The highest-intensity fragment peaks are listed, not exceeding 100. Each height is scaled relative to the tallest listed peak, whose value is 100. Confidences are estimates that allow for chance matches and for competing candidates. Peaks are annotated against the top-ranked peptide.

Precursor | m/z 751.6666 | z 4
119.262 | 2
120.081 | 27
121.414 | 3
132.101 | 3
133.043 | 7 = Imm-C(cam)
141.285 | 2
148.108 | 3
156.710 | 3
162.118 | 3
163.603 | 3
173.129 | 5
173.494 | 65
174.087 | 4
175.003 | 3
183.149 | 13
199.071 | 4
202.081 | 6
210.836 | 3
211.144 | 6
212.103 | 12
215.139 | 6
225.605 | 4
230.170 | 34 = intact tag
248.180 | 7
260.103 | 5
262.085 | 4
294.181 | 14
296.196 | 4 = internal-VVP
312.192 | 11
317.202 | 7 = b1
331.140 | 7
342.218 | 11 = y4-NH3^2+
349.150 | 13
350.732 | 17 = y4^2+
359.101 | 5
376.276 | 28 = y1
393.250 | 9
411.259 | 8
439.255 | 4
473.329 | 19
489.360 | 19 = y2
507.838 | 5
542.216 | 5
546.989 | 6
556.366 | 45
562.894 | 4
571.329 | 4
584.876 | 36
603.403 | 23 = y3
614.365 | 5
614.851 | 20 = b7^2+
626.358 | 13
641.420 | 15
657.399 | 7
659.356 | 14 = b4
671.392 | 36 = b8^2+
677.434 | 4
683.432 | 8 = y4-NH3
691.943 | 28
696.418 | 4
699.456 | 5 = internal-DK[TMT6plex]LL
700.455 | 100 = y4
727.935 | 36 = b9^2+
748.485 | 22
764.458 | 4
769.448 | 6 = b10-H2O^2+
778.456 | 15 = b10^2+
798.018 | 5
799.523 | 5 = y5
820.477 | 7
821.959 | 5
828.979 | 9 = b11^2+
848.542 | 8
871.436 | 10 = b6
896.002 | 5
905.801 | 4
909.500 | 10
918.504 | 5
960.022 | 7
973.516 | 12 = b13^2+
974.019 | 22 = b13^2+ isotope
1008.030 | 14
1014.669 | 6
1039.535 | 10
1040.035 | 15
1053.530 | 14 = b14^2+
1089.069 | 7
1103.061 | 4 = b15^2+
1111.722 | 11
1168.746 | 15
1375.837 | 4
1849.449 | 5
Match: [TMT6plex]-SVNEPDK[TMT6plex]LLTTC[Carbamidomethyl]EC[Carbamidomethyl]VVPNLK[TMT6plex]
Posterior probability: 99%
Elemental formula: C122[13C]12H226N29[15N]3O40S2; Error: -0.5 ppm; Order not shown by the fragments: V2-E4, P5-D6, C12-E13

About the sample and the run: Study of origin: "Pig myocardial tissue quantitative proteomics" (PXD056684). Source species: Sus scrofa domesticus. Conditions of this sample: strain: Large White; material: myocardial tissue. The peptides result from digestion with trypsin. Recorded with HCD fragmentation (instrument: Orbitrap Fusion).